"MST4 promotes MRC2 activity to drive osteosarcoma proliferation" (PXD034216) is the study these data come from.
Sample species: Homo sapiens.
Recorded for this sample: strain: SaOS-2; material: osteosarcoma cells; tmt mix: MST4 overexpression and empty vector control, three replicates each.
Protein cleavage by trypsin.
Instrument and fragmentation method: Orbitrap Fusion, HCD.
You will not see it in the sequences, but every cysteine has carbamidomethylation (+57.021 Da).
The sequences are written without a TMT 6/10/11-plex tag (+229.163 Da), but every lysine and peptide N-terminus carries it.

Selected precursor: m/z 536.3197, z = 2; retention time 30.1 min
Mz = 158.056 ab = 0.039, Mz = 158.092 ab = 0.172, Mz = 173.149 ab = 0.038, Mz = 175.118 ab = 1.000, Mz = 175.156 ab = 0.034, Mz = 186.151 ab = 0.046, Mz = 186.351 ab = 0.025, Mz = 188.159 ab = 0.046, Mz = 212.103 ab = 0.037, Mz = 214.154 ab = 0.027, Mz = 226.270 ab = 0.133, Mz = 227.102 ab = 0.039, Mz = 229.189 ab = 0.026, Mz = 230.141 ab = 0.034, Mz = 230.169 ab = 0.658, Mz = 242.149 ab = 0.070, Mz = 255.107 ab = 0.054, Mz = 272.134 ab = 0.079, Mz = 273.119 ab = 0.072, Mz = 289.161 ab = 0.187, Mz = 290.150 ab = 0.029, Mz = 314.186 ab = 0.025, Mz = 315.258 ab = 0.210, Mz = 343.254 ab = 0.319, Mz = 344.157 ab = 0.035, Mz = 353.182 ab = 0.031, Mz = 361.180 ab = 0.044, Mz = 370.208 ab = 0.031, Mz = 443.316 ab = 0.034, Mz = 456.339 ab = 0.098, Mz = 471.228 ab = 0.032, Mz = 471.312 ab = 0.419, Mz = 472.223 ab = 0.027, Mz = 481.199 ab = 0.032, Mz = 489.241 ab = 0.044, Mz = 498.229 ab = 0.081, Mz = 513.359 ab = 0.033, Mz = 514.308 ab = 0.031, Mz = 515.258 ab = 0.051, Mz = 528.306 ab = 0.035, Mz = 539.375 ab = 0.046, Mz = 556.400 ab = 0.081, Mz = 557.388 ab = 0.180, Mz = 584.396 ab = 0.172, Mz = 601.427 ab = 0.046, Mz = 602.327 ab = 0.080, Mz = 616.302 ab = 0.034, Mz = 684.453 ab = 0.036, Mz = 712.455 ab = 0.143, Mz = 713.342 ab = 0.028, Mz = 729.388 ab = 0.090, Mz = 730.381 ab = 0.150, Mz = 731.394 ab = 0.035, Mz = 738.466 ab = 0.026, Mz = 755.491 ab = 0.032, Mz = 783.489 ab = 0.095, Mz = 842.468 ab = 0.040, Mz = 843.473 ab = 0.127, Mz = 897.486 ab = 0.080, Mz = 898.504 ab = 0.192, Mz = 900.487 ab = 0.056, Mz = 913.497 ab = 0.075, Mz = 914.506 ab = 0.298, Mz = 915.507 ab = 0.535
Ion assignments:
y(1) 175.118
y(2) 289.161
y(4) 515.258
y(5) 616.302
y(6) 729.388
b(1) 343.254
b(2) 456.339
b(3) 557.388
b(5) 783.489
y(1)-NH3 158.092
y(2)-NH3 272.134
y(4)-NH3 498.229
b(3)-H2O 539.375
a(1) 315.258
a(5) 755.491
intact tag 230.169
Peptide call: ILTPENR
Assignment confidence: fairly confident, 95%
PTMs: only the fixed ones
Calculated monoisotopic mass: 1070.6287 Da
Error: -3.6 ppm
Intensity explained: 47%
Backbone bonds with an ion: 5 of 6
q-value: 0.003
Precursor neutral mass: 1070.625 Da
Order not shown by the fragments: P4-E5